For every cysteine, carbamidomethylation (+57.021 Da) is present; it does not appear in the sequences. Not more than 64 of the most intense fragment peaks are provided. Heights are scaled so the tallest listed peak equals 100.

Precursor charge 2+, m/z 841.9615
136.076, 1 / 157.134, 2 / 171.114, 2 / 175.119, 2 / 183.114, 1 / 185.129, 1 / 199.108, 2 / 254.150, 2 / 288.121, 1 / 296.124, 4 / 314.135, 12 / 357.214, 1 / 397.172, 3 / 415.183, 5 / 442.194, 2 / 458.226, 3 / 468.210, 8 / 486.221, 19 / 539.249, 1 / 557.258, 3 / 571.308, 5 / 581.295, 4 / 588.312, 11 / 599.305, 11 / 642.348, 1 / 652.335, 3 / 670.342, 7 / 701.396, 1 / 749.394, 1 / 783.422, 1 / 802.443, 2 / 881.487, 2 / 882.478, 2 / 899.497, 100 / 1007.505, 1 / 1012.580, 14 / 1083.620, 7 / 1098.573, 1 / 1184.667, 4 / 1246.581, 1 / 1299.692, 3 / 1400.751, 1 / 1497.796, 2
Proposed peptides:
1. AIPTDTAIPTIPSAASR isolated at M+1 (0.90)
PTMs: none
Theoretical neutral mass: 1680.9046 Da
Bond coverage: 11 of 16
Measured neutral mass: 1681.908 Da (M+1 peak)
Peak labels:
136.076, 1 unknown / 157.134, 2 a2 / 171.114, 2 int(PT-CO) / 175.119, 2 y1 / 183.114, 1 unknown / 185.129, 1 b2 / 199.108, 2 int(PT) / 254.150, 2 unknown / 288.121, 1 int(DTA) / 296.124, 4 int(PTD-H2O) / 314.135, 12 int(PTD) / 357.214, 1 unknown / 397.172, 3 unknown / 415.183, 5 int(PTDT) / 442.194, 2 unknown / 458.226, 3 unknown / 468.210, 8 unknown / 486.221, 19 int(PTDTA) / 539.249, 1 unknown / 557.258, 3 unknown / 571.308, 5 a6 / 581.295, 4 b6-H2O / 588.312, 11 y6 / 599.305, 11 b6 / 642.348, 1 a7 / 652.335, 3 b7-H2O / 670.342, 7 b7 / 701.396, 1 y7 / 749.394, 1 y15^2+ / 783.422, 1 b8 / 802.443, 2 y8 / 881.487, 2 y9-H2O / 882.478, 2 y9-NH3 / 899.497, 100 y9 / 1007.505, 1 unknown / 1012.580, 14 y10 / 1083.620, 7 y11 / 1098.573, 1 unknown / 1184.667, 4 y12 / 1246.581, 1 unknown / 1299.692, 3 y13 / 1400.751, 1 y14 / 1497.796, 2 y15

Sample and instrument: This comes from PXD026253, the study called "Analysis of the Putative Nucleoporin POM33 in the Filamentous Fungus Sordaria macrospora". Sample from Sordaria macrospora. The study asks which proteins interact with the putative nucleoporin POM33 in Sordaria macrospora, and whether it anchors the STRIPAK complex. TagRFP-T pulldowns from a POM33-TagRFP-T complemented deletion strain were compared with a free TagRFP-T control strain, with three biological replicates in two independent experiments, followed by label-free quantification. Sample conditions: material: mycelium; medium: biomalt maize medium (BMM), liquid; time: 3 days growth; extract: anti-TagRFP-T pulldown, in-gel tryptic digest. The digesting enzyme was trypsin. Which instrument? Q Exactive HF. The peak lists were processed by MaxQuant, which moves fragments of known charge to their 1+ m/z.